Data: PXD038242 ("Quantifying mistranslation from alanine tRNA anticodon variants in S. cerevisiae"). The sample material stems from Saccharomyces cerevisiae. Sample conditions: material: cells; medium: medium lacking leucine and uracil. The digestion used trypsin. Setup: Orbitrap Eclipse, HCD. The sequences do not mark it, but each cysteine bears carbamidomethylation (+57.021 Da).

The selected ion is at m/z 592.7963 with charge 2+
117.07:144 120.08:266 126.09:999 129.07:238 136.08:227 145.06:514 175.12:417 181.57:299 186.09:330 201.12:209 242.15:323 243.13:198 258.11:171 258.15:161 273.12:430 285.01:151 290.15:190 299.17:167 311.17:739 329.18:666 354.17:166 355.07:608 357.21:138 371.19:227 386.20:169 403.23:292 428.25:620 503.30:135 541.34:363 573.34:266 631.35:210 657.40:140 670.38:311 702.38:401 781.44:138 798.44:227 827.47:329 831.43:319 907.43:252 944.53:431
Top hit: (-17.03)-QELEEK(+42.01)LDR
How sure: 0.99
Alternative assignments: none
Modifications: cyclisation to pyroglutamate on the N-terminus and acetylation on K6
Theoretical neutral mass: 1183.5721 Da
Error: +5.0 ppm
Intensity explained: 29%
Backbone bonds with an ion: 6 of 8
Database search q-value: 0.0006
Protein: Transcription factor SPN1 (SPN1, Q06505)
Precursor neutral mass: 1183.578 Da
Residues whose order the peaks leave open: Q1-L3
Peaks accounted for:
immonium K(ac)-NH3: 126.09
y1: 175.12
y2-NH3: 273.12
y2: 290.15
b3: 354.17
y3-NH3: 386.20
y3: 403.23
y4: 573.34
y5: 702.38
y6: 831.43